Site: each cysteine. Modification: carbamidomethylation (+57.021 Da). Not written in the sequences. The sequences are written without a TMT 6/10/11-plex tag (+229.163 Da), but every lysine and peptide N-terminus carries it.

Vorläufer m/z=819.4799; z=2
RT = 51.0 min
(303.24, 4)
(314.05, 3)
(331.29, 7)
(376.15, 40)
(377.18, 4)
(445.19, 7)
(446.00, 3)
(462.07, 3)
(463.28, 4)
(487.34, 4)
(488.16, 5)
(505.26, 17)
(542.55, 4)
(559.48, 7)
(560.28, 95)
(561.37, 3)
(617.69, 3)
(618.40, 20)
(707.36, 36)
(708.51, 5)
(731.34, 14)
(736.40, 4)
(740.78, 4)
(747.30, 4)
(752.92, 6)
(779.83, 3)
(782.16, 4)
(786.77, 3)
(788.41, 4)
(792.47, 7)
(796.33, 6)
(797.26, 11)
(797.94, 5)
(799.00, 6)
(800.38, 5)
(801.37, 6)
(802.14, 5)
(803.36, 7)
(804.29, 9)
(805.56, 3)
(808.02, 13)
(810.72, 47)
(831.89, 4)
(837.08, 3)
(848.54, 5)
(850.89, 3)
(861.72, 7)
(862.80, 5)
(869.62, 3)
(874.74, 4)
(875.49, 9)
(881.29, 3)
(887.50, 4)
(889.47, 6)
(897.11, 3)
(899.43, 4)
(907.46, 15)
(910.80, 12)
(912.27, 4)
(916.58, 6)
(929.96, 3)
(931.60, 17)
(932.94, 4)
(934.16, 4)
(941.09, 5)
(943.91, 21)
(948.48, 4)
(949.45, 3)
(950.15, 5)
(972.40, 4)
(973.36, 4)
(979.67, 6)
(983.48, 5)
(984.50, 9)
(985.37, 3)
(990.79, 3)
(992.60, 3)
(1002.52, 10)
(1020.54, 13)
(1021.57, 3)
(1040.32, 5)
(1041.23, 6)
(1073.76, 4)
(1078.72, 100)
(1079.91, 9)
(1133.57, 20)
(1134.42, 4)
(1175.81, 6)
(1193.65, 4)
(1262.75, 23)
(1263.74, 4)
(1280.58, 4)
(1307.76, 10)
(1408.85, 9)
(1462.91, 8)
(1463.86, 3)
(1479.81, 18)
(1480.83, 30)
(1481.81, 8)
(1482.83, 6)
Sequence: TNDFLSLLEK
Confidence in the match: very strong
Chemical formula: C69[13C]8H126N14[15N]2O22; Precursor error: +0.7 ppm; Bonds covered: 8 of 9; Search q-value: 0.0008; Protein match: Histone acetyltransferase type B catalytic subunit (HAT1, O14929); Protein's organism: Homo sapiens; Neutral mass: 1636.945 Da; Peptide ends: one end was not made by the enzyme; Stretches of unproven order: L5-S6
Fragment ions: 303.24 = a1, 331.29 = b1, 376.15 = y1, 377.18 = y1 isotope, 445.19 = b2, 487.34 = y2-18, 505.26 = y2, 560.28 = b3, 561.37 = b3 isotope, 618.40 = y3, 707.36 = b4, 708.51 = b4 isotope, 731.34 = y4, 792.47 = a5, 803.36 = b5-17, 810.72 = prec-18^2, 889.47 = b6-18, 907.46 = b6, 931.60 = y6, 992.60 = a7, 1002.52 = b7-18, 1020.54 = b7, 1021.57 = b7 isotope, 1078.72 = y7, 1079.91 = y7 isotope, 1133.57 = b8, 1134.42 = b8 isotope, 1193.65 = y8, 1262.75 = b9, 1263.74 = b9 isotope, 1307.76 = y9

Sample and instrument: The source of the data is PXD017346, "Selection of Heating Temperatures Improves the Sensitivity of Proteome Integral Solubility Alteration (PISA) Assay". Source organism: Homo sapiens. Experimental condition: material: cell line lysate. Digestion protease: trypsin. These are CID spectra acquired on Orbitrap Fusion. Low-resolution MS/MS; allow 0.5 m/z on fragment masses.